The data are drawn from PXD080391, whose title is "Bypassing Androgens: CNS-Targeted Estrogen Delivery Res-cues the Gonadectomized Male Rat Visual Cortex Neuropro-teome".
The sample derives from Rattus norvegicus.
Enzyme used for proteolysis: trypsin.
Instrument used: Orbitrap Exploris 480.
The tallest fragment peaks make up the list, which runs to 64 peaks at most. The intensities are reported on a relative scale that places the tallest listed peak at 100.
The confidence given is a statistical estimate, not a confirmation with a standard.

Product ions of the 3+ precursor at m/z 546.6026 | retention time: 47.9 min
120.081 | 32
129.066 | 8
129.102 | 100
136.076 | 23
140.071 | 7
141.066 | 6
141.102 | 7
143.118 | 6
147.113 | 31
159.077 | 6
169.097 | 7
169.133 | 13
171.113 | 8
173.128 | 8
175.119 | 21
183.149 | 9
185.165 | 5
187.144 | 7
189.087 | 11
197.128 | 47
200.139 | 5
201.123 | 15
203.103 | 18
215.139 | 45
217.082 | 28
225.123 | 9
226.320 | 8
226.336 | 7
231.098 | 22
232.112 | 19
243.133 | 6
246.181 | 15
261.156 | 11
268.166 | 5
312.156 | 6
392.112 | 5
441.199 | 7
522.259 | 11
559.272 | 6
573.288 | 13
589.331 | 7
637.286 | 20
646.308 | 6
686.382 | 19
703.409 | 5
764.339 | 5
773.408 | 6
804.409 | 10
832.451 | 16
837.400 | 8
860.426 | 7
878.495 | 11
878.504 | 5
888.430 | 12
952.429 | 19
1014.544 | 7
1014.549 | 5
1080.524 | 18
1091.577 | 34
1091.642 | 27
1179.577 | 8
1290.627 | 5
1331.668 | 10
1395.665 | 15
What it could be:
* ELSEVKDSLDM(+15.99)EVK, secure
Modifications: oxidation on M11
Formula: C68H116N16O28S
Calculated mass: 1636.7866 Da
Error: -0.4 ppm
Matched intensity: 40%
Bonds covered: 9 of 13
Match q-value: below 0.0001
Protein match: Endophilin-A1 (Sh3gl2, O35179)
What each peak is: 129.102 = y1-H2O | 147.113 = y1 | 215.139 = a2 | 225.123 = b2-H2O | 243.133 = b2 | 246.181 = y2 | 312.156 = b3-H2O | 392.112 = internal-DM(+15.99)E | 441.199 = b4-H2O | 522.259 = y4 | 573.288 = y5-CH4SO | 637.286 = y5 | 646.308 = y11-NH3 2+ | 773.408 = y7-CH4SO | 837.400 = y7 | 888.430 = b8 | 952.429 = y8 | 1080.524 = y9 | 1290.627 = y11-H2O | 1331.668 = y12-CH4SO | 1395.665 = y12